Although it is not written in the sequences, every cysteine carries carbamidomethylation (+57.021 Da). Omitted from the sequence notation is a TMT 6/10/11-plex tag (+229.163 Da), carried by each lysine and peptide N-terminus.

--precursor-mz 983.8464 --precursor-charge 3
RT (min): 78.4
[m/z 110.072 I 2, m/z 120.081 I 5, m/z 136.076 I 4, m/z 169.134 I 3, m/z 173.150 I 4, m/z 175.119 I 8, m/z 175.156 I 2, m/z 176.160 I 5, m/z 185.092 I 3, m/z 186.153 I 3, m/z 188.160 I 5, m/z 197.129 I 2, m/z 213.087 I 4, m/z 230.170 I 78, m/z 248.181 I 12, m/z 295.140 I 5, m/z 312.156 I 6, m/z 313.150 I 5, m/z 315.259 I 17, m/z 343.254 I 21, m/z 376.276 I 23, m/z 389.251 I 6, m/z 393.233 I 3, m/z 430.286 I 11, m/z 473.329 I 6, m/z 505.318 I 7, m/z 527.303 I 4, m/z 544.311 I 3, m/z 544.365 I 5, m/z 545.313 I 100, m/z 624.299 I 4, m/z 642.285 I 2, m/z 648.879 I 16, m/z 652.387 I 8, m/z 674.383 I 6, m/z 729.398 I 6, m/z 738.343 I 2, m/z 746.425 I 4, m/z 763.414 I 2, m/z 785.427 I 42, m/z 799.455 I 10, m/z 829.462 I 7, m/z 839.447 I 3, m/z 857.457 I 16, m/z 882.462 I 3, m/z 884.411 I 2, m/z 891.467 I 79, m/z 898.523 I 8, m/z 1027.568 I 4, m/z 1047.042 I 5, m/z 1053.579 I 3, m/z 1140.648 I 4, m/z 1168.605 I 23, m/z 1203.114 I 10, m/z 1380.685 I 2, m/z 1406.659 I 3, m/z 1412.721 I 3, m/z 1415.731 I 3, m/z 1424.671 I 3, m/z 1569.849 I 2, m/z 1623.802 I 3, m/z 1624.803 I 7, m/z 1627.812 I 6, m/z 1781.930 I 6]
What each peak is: 376.276 y1 +K, 505.318 y2 +E, 652.387 y3 +F, 799.455 y4 +F, 898.523 y5 +V, 1027.568 y6 +E, 1140.648 y7 +L, 648.879 y8(2+) +R, 1569.849 y11 +TGD, 785.427 y11(2+), 1781.930 y13 +PD, 891.467 y13(2+), 1047.042 y16(2+) +PVD, 1203.114 y19(2+) +PSQ, 343.254 b1 +I, 430.286 b2 +S, 545.313 b3 +D, 729.398 b5 +PS, 857.457 b6 +Q, 1053.579 b8 +PV, 1168.605 b9 +D, 1380.685 b11 +PD, 882.462 y13-H2O(2+), 527.303 b3-H2O, 839.447 b6-H2O, 315.259 a1, 829.462 a6, 169.134 PV-CO internal, 185.092 PS internal, 197.129 PV internal, 213.087 DP internal, 295.140 PSQ-H2O internal, 312.156 PVD internal, 313.150 PSQ internal, 624.299 PSQPVD internal, 642.285 PDTGDR internal, 120.081 immonium F, 230.170 tag ion
Top hit: ISDPSQPVDPDTGDRLEVFFEK (confident, 99%)
Modifications: only the fixed ones | Monoisotopic mass: 2948.5173 Da | Explained intensity: 83% | Bonds covered: 16 of 21 | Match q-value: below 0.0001

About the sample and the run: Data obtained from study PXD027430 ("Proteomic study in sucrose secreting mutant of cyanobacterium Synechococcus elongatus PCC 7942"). Taxonomy: Synechococcus elongatus PCC 7942 = FACHB-805. Sample details: strain: PCC 7942. Enzyme used for proteolysis: trypsin. The data come from Q Exactive HF.